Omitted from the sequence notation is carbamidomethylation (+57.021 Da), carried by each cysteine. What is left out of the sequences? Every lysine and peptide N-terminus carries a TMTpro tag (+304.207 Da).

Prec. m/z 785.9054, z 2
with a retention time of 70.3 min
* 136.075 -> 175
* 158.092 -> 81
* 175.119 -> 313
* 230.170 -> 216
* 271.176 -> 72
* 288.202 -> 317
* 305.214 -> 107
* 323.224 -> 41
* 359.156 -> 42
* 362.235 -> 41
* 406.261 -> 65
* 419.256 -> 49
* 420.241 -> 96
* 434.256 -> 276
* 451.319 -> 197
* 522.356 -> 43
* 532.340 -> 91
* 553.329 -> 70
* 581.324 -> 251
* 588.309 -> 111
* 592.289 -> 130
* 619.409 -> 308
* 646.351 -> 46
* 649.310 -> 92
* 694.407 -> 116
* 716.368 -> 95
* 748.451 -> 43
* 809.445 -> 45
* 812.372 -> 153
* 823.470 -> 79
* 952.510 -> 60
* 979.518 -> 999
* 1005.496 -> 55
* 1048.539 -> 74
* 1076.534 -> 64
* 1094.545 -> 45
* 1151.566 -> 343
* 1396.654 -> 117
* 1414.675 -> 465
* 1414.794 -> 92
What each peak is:
  175.119 y1
  288.202 y2
  646.351 y6
  979.518 y9
  1094.545 y10
  1151.566 y11
  420.241 b1
  592.289 b3
  649.310 b4
  812.372 b5
  158.092 y1-NH3
  271.176 y2-NH3
  1076.534 y10-H2O
  359.156 int. SAAE
  136.075 Y immonium
  305.214 cleaved tag
Possible sequences:
  DGN[+0.9840]GYISAAELR	0.99
Calculated mass: 1569.7959 Da
Precursor error: +0.2 ppm
Intensity explained: 51%
Bond coverage: 8 of 11
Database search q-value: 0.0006

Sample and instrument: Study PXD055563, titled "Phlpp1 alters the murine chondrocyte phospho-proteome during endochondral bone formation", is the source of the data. The sample comes from Mus musculus. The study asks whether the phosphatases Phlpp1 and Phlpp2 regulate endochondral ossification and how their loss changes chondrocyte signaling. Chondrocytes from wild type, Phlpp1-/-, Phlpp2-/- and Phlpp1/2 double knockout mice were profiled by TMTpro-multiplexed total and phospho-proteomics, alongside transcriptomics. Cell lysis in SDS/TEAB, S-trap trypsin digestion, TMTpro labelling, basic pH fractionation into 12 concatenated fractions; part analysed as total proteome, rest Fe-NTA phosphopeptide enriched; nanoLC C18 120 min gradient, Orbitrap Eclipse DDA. Sample details: material: chondrocytes; extract: total protein (unenriched); fraction: 01. Digest: trypsin.